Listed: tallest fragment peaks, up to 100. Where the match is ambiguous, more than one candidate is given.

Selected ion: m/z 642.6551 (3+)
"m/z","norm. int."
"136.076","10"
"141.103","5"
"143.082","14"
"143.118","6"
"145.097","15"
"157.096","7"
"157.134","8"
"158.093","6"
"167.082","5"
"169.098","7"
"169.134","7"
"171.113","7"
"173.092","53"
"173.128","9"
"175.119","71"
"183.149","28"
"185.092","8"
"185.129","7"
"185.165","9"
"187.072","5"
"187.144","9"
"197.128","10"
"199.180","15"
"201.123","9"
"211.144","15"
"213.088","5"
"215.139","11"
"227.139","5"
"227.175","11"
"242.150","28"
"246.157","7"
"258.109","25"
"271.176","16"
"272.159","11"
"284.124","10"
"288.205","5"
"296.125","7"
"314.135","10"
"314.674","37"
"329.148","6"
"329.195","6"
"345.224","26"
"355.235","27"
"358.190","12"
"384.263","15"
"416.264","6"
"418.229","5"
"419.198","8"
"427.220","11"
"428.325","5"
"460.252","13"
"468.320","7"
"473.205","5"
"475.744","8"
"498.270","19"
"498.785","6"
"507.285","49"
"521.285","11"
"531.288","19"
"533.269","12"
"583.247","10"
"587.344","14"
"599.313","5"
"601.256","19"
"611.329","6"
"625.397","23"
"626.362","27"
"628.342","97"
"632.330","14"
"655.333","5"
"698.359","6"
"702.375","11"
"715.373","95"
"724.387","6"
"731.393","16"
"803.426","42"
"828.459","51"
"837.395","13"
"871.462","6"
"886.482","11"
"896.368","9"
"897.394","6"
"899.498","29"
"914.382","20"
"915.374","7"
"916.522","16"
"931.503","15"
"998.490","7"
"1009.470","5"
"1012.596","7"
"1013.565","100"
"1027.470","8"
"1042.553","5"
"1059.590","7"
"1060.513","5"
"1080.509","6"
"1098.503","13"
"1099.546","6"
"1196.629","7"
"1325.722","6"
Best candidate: AADAGSQPSELAISPADVAR (99%)
Mods: none
Formula: C80H132N24O31
Calculated mass: 1924.9490 Da
Matched intensity: 45%
Cleavages seen: 14 of 19
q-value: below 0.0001
Taxon: Frankia alni
Observed mass: 1924.943 Da
Order not shown by the fragments: G5-Q7, P8-E10
Matched peaks: 175.12 [y1]; 246.16 [y2]; 345.22 [y3]; 460.25 [y4]; 531.29 [y5]; 628.34 [y6]; 314.67 [y6^2+]; 715.37 [y7]; 358.19 [y7^2+]; 828.46 [y8]; 899.50 [y9]; 143.08 [b2]; 258.11 [b3]; 329.15 [b4]; 601.26 [b7]; 914.38 [b10]; 1027.47 [b11]; 1098.50 [b12]; 158.09 [y1-17]; 583.25 [b7-18]; 896.37 [b10-18]; 141.10 [PA-28 internal]; 143.12 [VA-28 internal]; 157.10 [PS-28 internal]; 157.13 [LA-28 internal]; 167.08 [PS-18 internal]; 169.10 [PA internal]; 171.11 [VA internal]; 173.13 [IS-28 internal]; 185.09 [PS internal]; 185.13 [LA internal]; 187.07 [AD internal]; 201.12 [IS internal]; 284.12 [PAD internal]; 296.13 [PSE-18 internal]; 314.14 [PSE internal]; 427.22 [PSEL internal]
Probably co-isolated: TAVPLTDEVIAR (2+), giving 173.09 [b2]; 272.16 [b3]; 702.38 [y6]; 803.43 [y7]; 1013.57 [y9]

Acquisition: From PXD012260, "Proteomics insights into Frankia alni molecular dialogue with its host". The sample was sourced from Frankia alni ACN14a. Conditions of this sample: strain: ACN14a. The protease used was trypsin. Tandem mass spectra were obtained on Q Exactive.